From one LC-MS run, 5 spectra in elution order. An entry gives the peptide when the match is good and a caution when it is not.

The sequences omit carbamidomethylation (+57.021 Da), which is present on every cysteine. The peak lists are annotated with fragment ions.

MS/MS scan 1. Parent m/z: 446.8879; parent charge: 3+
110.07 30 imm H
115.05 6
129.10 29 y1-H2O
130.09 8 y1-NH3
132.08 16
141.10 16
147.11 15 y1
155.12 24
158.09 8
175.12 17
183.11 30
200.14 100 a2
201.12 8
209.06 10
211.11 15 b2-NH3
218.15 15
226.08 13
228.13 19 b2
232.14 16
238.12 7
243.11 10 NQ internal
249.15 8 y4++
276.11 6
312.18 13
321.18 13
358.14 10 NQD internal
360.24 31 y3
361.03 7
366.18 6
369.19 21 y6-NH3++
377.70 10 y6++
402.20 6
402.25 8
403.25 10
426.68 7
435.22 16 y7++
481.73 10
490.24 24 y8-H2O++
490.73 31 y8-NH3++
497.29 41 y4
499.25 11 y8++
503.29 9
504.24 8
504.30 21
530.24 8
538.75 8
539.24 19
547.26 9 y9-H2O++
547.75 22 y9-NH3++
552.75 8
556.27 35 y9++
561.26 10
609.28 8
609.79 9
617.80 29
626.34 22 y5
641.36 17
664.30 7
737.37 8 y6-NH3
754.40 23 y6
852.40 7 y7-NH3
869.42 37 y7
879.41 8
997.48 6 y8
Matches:
1) NLNQDQQ(deam)HGRK - 98%

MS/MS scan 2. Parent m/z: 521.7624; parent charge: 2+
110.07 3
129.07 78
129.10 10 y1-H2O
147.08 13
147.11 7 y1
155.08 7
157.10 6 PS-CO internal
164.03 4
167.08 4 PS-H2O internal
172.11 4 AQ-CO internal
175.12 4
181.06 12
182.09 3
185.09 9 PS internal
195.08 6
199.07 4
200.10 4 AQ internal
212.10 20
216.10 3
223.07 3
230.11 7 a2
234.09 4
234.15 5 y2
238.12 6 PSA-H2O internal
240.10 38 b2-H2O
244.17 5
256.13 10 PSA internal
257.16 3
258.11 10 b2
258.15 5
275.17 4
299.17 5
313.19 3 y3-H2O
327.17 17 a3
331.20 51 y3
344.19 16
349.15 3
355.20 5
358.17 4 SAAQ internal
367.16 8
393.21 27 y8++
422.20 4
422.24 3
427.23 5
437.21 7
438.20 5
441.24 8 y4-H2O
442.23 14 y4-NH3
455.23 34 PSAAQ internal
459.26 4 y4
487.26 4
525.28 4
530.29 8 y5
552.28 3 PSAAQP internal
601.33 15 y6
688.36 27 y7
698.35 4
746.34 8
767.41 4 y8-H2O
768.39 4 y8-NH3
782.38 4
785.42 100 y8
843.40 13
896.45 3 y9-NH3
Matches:
1) (ac)-SQPSAAQPSK - 99%

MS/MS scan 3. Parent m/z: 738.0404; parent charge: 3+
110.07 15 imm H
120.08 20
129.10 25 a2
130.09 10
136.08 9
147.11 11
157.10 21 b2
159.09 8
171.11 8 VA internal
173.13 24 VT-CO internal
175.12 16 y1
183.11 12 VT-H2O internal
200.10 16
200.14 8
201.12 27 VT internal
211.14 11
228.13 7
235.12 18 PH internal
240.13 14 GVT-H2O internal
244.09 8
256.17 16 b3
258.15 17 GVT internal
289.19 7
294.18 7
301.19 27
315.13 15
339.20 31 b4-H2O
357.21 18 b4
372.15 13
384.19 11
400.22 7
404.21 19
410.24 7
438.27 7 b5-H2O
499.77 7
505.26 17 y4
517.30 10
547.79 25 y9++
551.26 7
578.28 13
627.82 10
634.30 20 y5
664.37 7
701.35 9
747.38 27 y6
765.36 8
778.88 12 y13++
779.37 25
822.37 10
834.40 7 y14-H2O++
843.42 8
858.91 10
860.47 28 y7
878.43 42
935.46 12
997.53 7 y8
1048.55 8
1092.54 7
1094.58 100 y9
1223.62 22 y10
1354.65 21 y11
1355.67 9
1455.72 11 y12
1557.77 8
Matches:
1) VGVTVAQ(deam)TTMEPHLLEACVR - 70%
2) VGVTVAQTTMEPHLLEACVR selected as M+1 - 25%

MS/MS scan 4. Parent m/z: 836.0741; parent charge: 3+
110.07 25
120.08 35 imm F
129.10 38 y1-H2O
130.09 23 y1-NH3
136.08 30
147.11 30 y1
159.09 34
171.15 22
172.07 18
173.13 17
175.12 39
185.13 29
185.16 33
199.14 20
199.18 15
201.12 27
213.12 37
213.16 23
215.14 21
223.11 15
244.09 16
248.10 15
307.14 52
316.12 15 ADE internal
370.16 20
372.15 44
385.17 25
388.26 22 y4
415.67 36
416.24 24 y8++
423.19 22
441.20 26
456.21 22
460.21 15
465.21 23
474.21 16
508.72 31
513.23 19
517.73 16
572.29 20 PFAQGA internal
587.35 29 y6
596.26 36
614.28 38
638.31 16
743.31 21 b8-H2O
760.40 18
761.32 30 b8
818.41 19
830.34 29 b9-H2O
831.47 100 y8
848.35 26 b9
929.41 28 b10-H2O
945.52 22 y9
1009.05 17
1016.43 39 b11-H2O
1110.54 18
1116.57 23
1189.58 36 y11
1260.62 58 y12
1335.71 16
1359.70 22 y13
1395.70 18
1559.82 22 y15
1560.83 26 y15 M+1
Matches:
1) (carb)-VSNGAGTMSVSLVADENPFAQGALK - 90%

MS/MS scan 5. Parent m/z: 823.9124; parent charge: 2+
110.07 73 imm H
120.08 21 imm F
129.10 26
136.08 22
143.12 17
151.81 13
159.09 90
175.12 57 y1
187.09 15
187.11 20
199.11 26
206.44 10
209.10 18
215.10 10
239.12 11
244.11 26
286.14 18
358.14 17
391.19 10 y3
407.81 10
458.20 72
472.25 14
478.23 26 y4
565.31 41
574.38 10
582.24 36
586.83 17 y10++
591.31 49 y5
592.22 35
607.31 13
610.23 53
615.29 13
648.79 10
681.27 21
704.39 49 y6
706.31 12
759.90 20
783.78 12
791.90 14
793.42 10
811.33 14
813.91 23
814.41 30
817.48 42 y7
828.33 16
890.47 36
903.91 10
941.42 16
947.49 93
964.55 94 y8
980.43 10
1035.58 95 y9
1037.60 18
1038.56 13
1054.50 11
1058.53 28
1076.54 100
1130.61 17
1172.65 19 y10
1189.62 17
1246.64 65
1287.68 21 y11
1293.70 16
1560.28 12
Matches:
1) Q(deam)VMDHAFLLLSSER - 90%
2) QVMDHAFLLLSSER selected as M+1 - 5%
Probable co-eluting peptide: DVWGIEGPIDAAFTR [z=2] - 215.10 -> b2 | 458.20 -> b4 | 565.31 -> y5 | 793.42 -> y7 | 890.47 -> y8 | 947.49 -> y9 | 1076.54 -> y10 | 1189.62 -> y11 | 1246.64 -> y12

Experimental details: Organism(s): Homo sapiens. Sample details: clinical group: histologically normal; time: adult; material: prostate; extract: SDS-PAGE gel protein fractionation; method: gel fractionation, LTQ Orbitrap Elite; fraction: 10. Proteins were proteolysed with trypsin. The spectra were recorded with HCD fragmentation.